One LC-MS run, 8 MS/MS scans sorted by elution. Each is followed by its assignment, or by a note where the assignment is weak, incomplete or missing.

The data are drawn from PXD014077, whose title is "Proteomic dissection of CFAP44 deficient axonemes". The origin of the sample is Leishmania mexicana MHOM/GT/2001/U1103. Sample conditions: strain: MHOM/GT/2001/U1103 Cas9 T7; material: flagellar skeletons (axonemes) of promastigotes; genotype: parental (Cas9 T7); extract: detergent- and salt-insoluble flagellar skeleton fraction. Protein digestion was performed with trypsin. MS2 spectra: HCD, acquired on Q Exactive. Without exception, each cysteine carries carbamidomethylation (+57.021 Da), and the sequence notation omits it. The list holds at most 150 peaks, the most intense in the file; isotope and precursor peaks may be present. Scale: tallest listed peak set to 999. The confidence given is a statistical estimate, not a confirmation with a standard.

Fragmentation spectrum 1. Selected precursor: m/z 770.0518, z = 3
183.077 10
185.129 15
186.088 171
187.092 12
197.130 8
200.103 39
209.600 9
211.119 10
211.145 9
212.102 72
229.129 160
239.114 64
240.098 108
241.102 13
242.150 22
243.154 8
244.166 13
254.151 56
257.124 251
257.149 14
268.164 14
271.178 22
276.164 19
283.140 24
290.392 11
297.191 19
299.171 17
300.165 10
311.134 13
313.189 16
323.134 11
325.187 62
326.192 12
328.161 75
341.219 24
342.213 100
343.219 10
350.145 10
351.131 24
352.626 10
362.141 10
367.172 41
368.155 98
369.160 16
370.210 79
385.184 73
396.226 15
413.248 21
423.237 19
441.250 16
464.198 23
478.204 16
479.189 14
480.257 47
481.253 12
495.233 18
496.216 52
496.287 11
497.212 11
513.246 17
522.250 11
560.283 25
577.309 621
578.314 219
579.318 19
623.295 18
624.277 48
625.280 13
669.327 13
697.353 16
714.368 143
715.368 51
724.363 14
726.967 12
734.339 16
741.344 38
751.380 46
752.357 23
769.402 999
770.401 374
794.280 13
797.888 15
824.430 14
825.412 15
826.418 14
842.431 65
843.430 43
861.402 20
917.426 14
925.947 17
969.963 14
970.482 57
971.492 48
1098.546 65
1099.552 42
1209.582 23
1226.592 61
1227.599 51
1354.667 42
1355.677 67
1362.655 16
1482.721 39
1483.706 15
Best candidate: AGGALAQQQQQQQQQHPGFTR with an M+1 precursor - moderate, 65%; or AGGALAQQQ[+0.9840]QQQQQQHPGFTR - very low, 10%; or AGGALAQQ[+0.9840]QQQQQQQHPGFTR - very low, 5%; or AGGALAQ[+0.9840]QQQQQQQQHPGFTR - very low, 5%
The 1 Da shift has two readings: isotope or deamidation.
Ions assigned, taking the likeliest candidate: 577.309 y5, 257.124 b4, 578.314 y5 isotope, 186.088 b3, 229.129 a4, 714.368 y6, 342.213 a5, 370.210 b5, 328.161 internal AQQ, 385.184 internal QQQ, 1355.677 y11 isotope, 842.431 y7, 1098.546 y9, 239.114 b4-H2O, 1226.592 y10, 970.482 y8, 1227.599 y10 isotope, 715.368 y6 isotope, 971.492 y8 isotope, 480.257 y4, 843.430 y7 isotope, 1099.552 y9 isotope, 1354.667 y11, 1482.721 y12, 200.103 internal AQ, 560.283 y5-NH3, 1209.582 b12, 242.150 internal GAL, 413.248 a6, 861.402 y14-NH3++, 423.237 y3, 579.318 y5 2nd isotope, 276.164 y2, 299.171 internal GGAL, 513.246 internal QQQQ, 697.353 b8, 441.250 b6, 313.189 internal LAQ, 825.412 b9, 185.129 internal AL, 826.418 b9 isotope, 824.430 y7-H2O, 669.327 y11-NH3++, 187.092 b3 isotope, 343.219 a5 isotope, 243.154 internal GAL isotope

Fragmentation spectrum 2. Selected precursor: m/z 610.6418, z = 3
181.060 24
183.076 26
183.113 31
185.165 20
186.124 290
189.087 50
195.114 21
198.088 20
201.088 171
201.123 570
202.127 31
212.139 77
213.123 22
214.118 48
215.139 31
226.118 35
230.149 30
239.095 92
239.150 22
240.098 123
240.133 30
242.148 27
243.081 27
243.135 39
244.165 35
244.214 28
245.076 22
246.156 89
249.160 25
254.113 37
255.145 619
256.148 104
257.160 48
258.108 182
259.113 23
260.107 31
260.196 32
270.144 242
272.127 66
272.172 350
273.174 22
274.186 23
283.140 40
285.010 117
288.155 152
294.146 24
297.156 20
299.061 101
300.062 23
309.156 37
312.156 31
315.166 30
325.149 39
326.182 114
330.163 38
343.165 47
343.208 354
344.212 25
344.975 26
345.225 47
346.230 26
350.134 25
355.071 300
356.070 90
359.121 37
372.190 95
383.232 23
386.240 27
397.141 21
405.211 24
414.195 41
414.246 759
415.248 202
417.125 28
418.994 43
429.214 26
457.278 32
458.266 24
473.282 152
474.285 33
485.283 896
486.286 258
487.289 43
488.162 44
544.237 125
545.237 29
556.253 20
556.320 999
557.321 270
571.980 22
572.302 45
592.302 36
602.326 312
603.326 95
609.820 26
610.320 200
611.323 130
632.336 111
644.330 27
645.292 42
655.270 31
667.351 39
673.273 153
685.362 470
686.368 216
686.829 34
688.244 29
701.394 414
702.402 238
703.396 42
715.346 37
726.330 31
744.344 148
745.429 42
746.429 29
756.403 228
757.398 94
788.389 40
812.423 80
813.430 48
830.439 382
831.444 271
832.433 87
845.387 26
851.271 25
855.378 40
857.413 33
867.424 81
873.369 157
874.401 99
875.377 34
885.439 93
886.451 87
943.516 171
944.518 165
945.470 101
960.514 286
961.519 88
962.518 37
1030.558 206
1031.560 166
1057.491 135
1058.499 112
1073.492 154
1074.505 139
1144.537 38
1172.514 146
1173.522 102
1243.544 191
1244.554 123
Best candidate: SLSLGKADGDEAEAAAAPR with an M+1 precursor - very high, 99%
PTMs: none
Bond coverage: 14 of 18
Ions assigned: 556.320 y6, 485.283 y5, 414.246 y4, 255.145 y2-NH3, 201.123 b2, 685.362 y7, 343.208 y3, 272.172 y2, 186.124 internal GK, 557.321 y6 isotope, 486.286 y5 isotope, 270.144 b3-H2O, 756.403 y8, 686.368 y7 isotope, 415.248 y4 isotope, 1243.544 y13, 201.088 internal EA, 288.155 b3, 1172.514 y12, 1057.491 y11, 1244.554 y13 isotope, 326.182 y3-NH3, 1058.499 y11 isotope, 256.148 y2-NH3 isotope, 1173.522 y12 isotope, 372.190 internal GKAD, 885.439 y9, 867.424 y9-H2O, 812.423 b9-NH3, 214.118 internal AAA, 257.160 internal GKA, 813.430 b9-NH3 isotope, 487.289 y5 2nd isotope, 667.351 y7-H2O, 1144.537 b12, 359.121 internal ADGD, 183.113 b2-H2O, 202.127 b2 isotope, 315.166 internal KAD, 240.133 internal AAP, 417.125 internal DGDE, 386.240 internal SLGK, 183.076 internal EA-H2O, 344.212 y3 isotope, 458.266 b5, 383.232 b4-H2O, 245.076 internal DE, 273.174 y2 isotope

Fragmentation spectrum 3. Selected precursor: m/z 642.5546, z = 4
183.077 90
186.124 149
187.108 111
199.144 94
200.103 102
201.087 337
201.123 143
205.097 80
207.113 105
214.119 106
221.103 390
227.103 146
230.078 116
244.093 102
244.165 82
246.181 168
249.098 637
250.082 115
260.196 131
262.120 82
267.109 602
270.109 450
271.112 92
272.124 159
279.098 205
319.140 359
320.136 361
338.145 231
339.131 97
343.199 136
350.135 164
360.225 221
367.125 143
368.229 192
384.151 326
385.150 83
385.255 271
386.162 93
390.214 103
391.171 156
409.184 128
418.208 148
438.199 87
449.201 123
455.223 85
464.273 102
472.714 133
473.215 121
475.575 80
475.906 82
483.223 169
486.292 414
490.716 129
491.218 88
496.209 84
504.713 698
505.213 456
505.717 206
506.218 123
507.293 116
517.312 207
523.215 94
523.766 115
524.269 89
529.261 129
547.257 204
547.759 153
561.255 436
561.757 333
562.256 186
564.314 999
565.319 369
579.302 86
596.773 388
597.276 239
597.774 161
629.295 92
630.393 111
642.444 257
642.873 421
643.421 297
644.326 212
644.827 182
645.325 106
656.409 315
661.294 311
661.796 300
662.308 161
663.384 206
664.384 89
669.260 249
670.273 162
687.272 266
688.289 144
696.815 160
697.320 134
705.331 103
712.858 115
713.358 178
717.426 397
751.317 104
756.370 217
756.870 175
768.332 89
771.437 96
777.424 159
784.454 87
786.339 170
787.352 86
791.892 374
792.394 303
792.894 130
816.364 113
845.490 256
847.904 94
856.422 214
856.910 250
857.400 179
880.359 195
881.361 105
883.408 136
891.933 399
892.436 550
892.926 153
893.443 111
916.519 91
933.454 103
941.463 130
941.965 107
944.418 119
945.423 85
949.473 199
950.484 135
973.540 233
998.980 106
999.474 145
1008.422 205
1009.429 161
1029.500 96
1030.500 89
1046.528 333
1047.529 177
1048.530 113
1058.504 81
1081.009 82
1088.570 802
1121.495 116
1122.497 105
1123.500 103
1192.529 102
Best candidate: SIEM[+15.9949]HHEQLAEAQPGDNVGFNVK with an M+1 precursor - high, 95%
PTMs: oxidation on M4
Bond coverage: 16 of 22
Ions assigned: 564.314 y5, 504.713 b8++, 505.213 b8++ isotope, 270.109 internal PGD, 561.255 b9++, 596.773 b10++, 565.319 y5 isotope, 319.140 internal GFN, 1046.528 y10, 561.757 b9++ isotope, 384.151 internal PGDN, 661.294 b11++, 661.796 b11++ isotope, 597.276 b10++ isotope, 360.225 y3, 663.384 y6, 505.717 b8++ 2nd isotope, 1008.422 b8, 949.473 y9, 880.359 b7, 562.256 b9++ 2nd isotope, 1047.529 y10 isotope, 483.223 internal PGDNV, 246.181 y2, 1009.429 b8 isotope, 597.774 b10++ 2nd isotope, 696.815 b12++, 272.124 internal AEA, 777.424 y7, 418.208 internal NVGF, 201.123 b2, 343.199 y3-NH3, 950.484 y9 isotope, 697.320 b12++ isotope, 506.218 b8++ 3rd isotope, 944.418 b8-CH4SO, 1121.495 b9, 507.293 y4, 523.766 y10++, 1048.530 y10 2nd isotope, 816.364 b7-CH4SO, 881.361 b7 isotope, 1122.497 b9 isotope, 751.317 b6, 1123.500 b9 2nd isotope, 1192.529 b10, 1029.500 y10-NH3, 271.112 internal PGD isotope, 1030.500 y10-NH3 isotope, 524.269 y10++ isotope, 664.384 y6 isotope, 945.423 b8-CH4SO isotope

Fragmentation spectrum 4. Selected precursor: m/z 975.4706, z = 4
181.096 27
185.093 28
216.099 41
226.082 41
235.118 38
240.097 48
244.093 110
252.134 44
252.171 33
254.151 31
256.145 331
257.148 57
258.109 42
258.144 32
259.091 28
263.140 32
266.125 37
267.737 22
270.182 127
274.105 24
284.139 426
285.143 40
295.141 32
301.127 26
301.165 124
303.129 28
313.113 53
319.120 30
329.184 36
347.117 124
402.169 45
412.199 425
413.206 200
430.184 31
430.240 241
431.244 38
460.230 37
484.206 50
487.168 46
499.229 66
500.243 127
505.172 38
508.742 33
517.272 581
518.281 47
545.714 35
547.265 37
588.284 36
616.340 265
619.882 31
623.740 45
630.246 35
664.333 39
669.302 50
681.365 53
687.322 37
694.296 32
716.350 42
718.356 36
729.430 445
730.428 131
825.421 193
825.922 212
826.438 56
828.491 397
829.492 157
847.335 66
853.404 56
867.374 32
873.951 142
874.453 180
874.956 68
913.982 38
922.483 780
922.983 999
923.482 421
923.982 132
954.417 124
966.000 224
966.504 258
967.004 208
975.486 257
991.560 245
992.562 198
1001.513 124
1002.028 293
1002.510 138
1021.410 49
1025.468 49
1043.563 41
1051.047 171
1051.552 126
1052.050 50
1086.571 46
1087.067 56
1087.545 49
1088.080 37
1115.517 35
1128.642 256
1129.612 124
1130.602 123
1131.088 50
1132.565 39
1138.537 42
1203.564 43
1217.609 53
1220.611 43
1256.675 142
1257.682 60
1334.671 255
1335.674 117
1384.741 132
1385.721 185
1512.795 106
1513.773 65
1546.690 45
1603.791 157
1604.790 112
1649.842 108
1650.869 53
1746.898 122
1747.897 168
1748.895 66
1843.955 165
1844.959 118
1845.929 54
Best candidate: GVLPWQSSTCSSSSSSSAVASPPHQQQHYVLVSPSAR with an M+2 precursor - high, 95%
PTMs: only the fixed ones
Bond coverage: 20 of 36
Ions assigned: 922.983 y16++ isotope, 922.483 y16++, 517.272 y5, 729.430 y7, 284.139 internal PW, 412.199 internal PWQ, 923.482 y16++ 2nd isotope, 828.491 y8, 256.145 internal PW-CO, 616.340 y6, 966.504 y17++ isotope, 991.560 y9, 430.240 y4, 966.000 y17++, 825.922 y14++ isotope, 967.004 y17++ 2nd isotope, 413.206 internal PWQ isotope, 992.562 y9 isotope, 825.421 y14++, 874.453 y15++ isotope, 1051.047 y19++, 1747.897 y15 isotope, 1843.955 y16, 829.492 y8 isotope, 873.951 y15++, 1256.675 y11, 1384.741 y12, 923.982 y16++ 3rd isotope, 730.428 y7 isotope, 270.182 b3, 500.243 y5-NH3, 1051.552 y19++ isotope, 1001.513 y18++, 1746.898 y15, 1844.959 y16 isotope, 1649.842 y14, 1512.795 y13, 874.956 y15++ 2nd isotope, 499.229 internal PWQS, 1748.895 y15 2nd isotope, 1257.682 y11 isotope, 257.148 internal PW-CO isotope, 1087.067 y20++ isotope, 681.365 b6, 1052.050 y19++ 2nd isotope, 1086.571 y20++, 1203.564 b11, 716.350 internal PPHQQQ, 216.099 internal QS, 285.143 internal PW isotope, 664.333 b6-NH3, 235.118 internal PH, 913.982 y16-NH3++, 431.244 y4 isotope, 460.230 internal PPHQ, 266.125 internal HQ, 329.184 internal SAVA, 588.284 internal PPHQQ, 1115.517 y32+++, 252.171 b3-H2O, 258.144 internal SAV, 263.140 internal YV, 303.129 internal QSS, 185.093 internal SP, 301.127 internal HY

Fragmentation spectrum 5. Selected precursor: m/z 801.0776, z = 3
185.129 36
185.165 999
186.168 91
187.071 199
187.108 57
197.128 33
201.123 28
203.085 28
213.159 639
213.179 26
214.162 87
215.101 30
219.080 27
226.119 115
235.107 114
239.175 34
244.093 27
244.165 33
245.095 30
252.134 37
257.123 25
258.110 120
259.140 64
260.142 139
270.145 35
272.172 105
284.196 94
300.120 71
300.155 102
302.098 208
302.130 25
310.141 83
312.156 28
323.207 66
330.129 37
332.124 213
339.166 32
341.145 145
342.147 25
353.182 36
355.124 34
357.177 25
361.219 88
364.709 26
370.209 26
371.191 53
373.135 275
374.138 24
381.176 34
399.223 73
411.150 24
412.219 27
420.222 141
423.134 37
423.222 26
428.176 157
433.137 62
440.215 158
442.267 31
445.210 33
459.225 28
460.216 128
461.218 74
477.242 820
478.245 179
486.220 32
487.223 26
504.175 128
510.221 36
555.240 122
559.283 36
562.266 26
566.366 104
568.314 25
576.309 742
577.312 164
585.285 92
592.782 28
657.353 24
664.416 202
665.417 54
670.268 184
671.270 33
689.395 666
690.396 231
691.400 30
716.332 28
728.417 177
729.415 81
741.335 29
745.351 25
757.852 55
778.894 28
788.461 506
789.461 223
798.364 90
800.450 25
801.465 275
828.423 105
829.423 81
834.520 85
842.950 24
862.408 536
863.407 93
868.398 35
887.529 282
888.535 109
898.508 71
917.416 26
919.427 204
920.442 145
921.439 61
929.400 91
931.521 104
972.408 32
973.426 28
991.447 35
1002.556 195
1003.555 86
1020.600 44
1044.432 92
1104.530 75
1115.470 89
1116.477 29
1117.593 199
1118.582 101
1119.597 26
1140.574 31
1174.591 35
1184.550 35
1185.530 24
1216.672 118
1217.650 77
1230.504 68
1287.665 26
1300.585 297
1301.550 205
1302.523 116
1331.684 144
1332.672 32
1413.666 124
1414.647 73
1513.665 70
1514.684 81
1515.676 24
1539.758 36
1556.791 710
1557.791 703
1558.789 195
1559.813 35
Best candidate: VLADADMKPQDVDDVVLVGGSTR with an M+1 precursor - very high, 99%
PTMs: none
Bond coverage: 16 of 22
Ions assigned: 185.165 a2, 477.242 y5, 576.309 y6, 1556.791 y15, 1557.791 y15 isotope, 689.395 y7, 213.159 b2, 788.461 y8, 887.529 y9, 373.135 internal ADAD, 690.396 y7 isotope, 789.461 y8 isotope, 302.098 internal DAD, 1117.593 y11, 187.071 internal AD, 1558.789 y15 2nd isotope, 1002.556 y10, 670.268 internal PQDVDD, 478.245 y5 isotope, 577.312 y6 isotope, 440.215 internal PQDV, 341.145 internal PQD, 1331.684 y13, 420.222 y4, 260.142 internal MK, 460.216 y5-NH3, 555.240 internal PQDVD, 258.110 internal ADA, 226.119 internal PQ, 888.535 y9 isotope, 300.155 internal LAD, 284.196 b3, 585.285 b6, 186.168 a2 isotope, 798.364 b15-NH3++, 214.162 b2 isotope, 1003.555 y10 isotope, 461.218 y5-NH3 isotope, 399.223 b4, 1513.665 b14, 259.140 y2-NH3, 433.137 internal DADM, 187.108 internal DV-CO, 371.191 internal LADA, 330.129 internal DVD, 559.283 y6-NH3, 1539.758 y15-NH3, 185.129 internal LA, 1184.550 b11, 671.270 internal PQDVDD isotope, 215.101 internal DV, 691.400 y7 2nd isotope, 459.225 y5-H2O, 716.332 b7, 592.782 b11++, 778.894 y15++, 244.093 internal QD, 342.147 internal PQD isotope, 842.950 y16++, 374.138 internal ADAD isotope

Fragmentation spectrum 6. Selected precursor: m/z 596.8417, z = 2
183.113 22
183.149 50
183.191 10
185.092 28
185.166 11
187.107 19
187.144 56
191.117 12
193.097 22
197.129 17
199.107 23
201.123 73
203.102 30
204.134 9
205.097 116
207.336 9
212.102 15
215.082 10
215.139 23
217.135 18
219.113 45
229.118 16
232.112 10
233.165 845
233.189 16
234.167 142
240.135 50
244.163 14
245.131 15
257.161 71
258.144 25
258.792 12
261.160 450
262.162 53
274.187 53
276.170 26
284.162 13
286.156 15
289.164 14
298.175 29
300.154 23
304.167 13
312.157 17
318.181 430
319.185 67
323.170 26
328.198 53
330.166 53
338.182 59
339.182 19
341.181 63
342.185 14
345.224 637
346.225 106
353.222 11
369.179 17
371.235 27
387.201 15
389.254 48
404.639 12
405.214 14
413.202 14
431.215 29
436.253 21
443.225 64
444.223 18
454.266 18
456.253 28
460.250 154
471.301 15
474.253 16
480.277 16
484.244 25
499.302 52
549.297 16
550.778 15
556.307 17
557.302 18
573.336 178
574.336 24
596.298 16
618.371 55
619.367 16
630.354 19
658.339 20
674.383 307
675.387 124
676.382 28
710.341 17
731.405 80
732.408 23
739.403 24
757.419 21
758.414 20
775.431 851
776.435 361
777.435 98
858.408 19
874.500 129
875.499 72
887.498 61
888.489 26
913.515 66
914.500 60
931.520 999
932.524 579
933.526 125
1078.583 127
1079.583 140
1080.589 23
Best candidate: LFGVTTLDAVR with an M+1 precursor - very high, 99%
PTMs: none
Bond coverage: 9 of 10
Ions assigned: 931.520 y9, 775.431 y7, 233.165 a2, 345.224 y3, 932.524 y9 isotope, 261.160 b2, 318.181 b3, 776.435 y7 isotope, 674.383 y6, 573.336 y5, 460.250 y4, 234.167 a2 isotope, 1079.583 y10 isotope, 874.500 y8, 1078.583 y10, 933.526 y9 2nd isotope, 675.387 y6 isotope, 205.097 internal FG, 346.225 y3 isotope, 777.435 y7 2nd isotope, 201.123 internal VT, 875.499 y8 isotope, 257.161 y2-NH3, 319.185 b3 isotope, 913.515 y9-H2O, 443.225 y4-NH3, 914.500 y9-NH3, 187.144 internal TL-CO, 274.187 y2, 328.198 y3-NH3, 330.166 internal TLD, 262.162 b2 isotope, 240.135 internal GVT-H2O, 203.102 internal TT, 431.215 internal TTLD, 185.092 internal TT-H2O, 258.144 internal GVT, 574.336 y5 isotope, 215.139 internal TL, 1080.589 y10 2nd isotope, 300.154 internal LDA, 183.113 internal VT-H2O, 757.419 y7-H2O, 312.157 internal TLD-H2O, 197.129 internal TL-H2O, 556.307 y5-NH3, 229.118 internal LD, 405.214 internal FGVT, 304.167 internal FGV

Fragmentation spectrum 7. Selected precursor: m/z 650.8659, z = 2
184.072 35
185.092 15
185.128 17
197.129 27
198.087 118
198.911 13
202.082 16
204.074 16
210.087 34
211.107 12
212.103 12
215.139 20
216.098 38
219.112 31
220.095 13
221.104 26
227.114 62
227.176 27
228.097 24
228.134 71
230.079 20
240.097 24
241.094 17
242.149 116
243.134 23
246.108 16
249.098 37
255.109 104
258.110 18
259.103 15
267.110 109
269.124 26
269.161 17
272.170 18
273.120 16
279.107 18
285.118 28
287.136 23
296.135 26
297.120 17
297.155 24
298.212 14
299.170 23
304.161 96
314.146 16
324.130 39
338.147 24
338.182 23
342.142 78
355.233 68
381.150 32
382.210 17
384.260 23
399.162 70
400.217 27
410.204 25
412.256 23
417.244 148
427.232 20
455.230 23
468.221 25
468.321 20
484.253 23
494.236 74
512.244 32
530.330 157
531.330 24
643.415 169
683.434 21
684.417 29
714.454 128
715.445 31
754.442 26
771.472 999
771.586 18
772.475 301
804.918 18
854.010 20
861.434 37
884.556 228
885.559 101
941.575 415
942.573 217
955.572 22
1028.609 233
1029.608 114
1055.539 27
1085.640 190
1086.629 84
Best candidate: GGTGSGLGALLLER - very high, 99%
PTMs: none
Bond coverage: 10 of 13
Ions assigned: 771.472 y7, 941.575 y9, 772.475 y7 isotope, 1028.609 y10, 884.556 y8, 942.573 y9 isotope, 1085.640 y11, 643.415 y5, 530.330 y4, 417.244 y3, 714.454 y6, 198.087 b3-H2O, 242.149 internal LGA, 1029.608 y10 isotope, 255.109 b4-H2O, 885.559 y8 isotope, 304.161 y2, 342.142 b5-H2O, 228.134 internal GLG, 399.162 b6-H2O, 355.233 internal LGAL, 216.098 b3, 184.072 internal GSG-H2O, 512.244 b7-H2O, 400.217 y3-NH3, 227.176 internal LL, 754.442 y7-NH3, 228.097 internal TGS-H2O, 531.330 y4 isotope, 299.170 internal GLGA, 243.134 internal LE, 287.136 y2-NH3, 215.139 internal LE-CO, 185.128 internal AL, 273.120 b4, 202.082 internal GSG, 246.108 internal TGS, 298.212 internal ALL

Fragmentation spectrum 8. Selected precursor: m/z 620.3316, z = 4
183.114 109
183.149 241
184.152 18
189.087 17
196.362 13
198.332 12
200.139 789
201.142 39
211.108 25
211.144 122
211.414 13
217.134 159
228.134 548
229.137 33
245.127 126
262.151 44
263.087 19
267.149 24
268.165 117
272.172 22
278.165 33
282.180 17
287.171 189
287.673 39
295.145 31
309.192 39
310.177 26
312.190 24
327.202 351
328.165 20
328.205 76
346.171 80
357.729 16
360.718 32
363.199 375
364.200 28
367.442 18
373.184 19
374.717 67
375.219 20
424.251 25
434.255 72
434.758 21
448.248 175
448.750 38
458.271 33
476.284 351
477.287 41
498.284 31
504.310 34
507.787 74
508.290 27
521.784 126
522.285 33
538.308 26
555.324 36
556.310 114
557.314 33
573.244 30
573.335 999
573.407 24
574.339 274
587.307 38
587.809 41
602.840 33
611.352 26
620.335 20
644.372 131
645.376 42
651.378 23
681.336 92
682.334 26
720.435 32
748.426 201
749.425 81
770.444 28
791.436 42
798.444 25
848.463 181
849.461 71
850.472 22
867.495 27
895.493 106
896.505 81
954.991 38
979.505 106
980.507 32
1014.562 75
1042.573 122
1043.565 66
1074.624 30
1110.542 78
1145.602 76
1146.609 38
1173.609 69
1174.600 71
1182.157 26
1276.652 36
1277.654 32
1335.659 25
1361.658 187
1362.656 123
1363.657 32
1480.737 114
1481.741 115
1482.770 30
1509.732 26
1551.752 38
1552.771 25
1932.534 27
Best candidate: NLVPFPRLHFFMMGFAPLTSR - very high, 99%
PTMs: none
Bond coverage: 14 of 20
Ions assigned: 573.335 y5, 200.139 a2, 228.134 b2, 363.199 y3, 327.202 b3, 476.284 y4, 574.339 y5 isotope, 183.149 internal PL-CO, 748.426 internal PFPRLH, 287.171 y5++, 848.463 y8, 644.372 y6, 245.127 y2-NH3, 211.144 internal PL, 556.310 y5-NH3, 979.505 y9, 749.425 internal PFPRLH isotope, 346.171 y3-NH3, 1110.542 y10, 328.205 b3 isotope, 849.461 y8 isotope, 262.151 y2, 645.376 y6 isotope, 791.436 y7, 477.287 y4 isotope, 201.142 a2 isotope, 287.673 y5++ isotope, 309.192 b3-H2O, 555.324 y5-H2O, 557.314 y5-NH3 isotope, 278.165 y5-H2O++, 602.840 b10-NH3++, 458.271 y4-H2O, 229.137 b2 isotope, 980.507 y9 isotope, 295.145 internal FF, 498.284 internal PFPR, 1074.624 b9, 1482.770 b12-NH3, 364.200 y3 isotope, 611.352 b10++, 310.177 b3-NH3, 798.444 internal PRLHFF, 211.108 b2-NH3, 424.251 b4, 312.190 internal PLT, 267.149 internal FF-CO, 263.087 internal MM, 373.184 internal GFAP, 184.152 internal PL-CO isotope, 189.087 internal TS, 282.180 internal APL